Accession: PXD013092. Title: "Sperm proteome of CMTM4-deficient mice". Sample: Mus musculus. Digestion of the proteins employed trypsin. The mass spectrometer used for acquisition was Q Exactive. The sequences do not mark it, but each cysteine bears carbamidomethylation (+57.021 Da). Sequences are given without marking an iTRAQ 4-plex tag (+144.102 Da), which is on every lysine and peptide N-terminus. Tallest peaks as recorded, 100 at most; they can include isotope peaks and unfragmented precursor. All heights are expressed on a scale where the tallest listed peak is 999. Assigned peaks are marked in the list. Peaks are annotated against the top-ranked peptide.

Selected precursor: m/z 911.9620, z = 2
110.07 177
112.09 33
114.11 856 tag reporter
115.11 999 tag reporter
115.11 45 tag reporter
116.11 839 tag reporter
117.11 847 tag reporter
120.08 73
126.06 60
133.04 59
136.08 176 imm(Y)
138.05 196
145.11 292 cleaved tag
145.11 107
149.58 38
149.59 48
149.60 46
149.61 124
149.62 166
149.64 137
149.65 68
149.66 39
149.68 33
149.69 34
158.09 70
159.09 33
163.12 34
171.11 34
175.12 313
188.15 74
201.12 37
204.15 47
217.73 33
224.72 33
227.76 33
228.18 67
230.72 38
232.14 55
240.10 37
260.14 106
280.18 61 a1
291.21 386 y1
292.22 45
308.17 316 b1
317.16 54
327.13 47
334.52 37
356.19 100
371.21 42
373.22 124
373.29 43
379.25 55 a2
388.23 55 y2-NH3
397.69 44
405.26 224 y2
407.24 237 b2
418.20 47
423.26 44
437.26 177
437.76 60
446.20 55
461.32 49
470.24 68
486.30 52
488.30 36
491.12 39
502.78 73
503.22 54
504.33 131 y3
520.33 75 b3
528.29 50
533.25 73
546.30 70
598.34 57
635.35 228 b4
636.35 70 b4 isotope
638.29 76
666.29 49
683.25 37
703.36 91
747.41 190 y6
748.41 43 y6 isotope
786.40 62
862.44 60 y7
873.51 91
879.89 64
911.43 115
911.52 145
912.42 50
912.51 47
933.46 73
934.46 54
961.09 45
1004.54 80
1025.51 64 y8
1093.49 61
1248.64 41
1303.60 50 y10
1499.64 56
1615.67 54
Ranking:
- YVIDYYDGGEVNK: 99%
Modifications: only the fixed ones
Elemental formula: C78[13C]6H123N17[15N]2O26
Calculated monoisotopic mass: 1821.9029 Da
Mass error: +3.6 ppm
Protein match: Holocytochrome c-type synthase (Hccs, P53702)
Residues: 228-240
Taxon: Mus musculus
Order taken from the database: G8-E10